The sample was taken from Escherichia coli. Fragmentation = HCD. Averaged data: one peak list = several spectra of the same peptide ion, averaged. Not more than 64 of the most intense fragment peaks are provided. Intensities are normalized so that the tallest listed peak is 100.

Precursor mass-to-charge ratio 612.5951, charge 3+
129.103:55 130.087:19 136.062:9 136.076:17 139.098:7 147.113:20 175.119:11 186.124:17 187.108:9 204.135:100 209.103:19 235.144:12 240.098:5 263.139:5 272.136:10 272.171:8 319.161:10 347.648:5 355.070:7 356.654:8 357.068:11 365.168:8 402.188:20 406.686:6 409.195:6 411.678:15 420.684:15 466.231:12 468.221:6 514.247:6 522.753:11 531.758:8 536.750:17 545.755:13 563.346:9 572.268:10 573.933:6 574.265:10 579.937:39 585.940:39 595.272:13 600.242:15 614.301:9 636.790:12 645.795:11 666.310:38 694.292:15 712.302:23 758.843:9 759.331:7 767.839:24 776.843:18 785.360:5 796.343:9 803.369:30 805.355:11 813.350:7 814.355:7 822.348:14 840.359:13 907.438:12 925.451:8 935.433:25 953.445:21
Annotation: {"147.113": "y1 +K", "204.135": "y2 +G", "319.161": "y3 +D", "466.231": "y4 +F", "595.272": "y5 +E", "666.310": "y6 +A", "803.369": "y7 +H", "402.188": "y7++", "272.136": "b2 +RD", "409.195": "b3 +H", "129.103": "y1-H2O", "130.087": "y1-NH3", "186.124": "y2-H2O", "187.108": "y2-NH3", "785.360": "y7-H2O", "514.247": "y9-NH3++", "694.292": "b6-H3PO4", "347.648": "b6-H3PO4++", "822.348": "b7-H3PO4", "411.678": "b7-H3PO4++", "935.433": "b8-H3PO4", "468.221": "b8-H3PO4++", "536.750": "b9-H3PO4++", "572.268": "b10-H3PO4++", "636.790": "b11-H3PO4++", "767.839": "b13-H3PO4++", "796.343": "b14-H3PO4++", "579.937": "prec-H3PO4+++", "209.103": "internal HA"}
Match: RDHT[+79.9663]SDQLHAEFDGK
ID confidence: 0.50
Also possible: RDHTS[+79.9663]DQLHAEFDGK 0.50
The peaks do not settle the modification site.
Protein match: Lysine--tRNA ligase (lysS, P0A8N3); Position in protein: 42-56; Protein's organism: Escherichia coli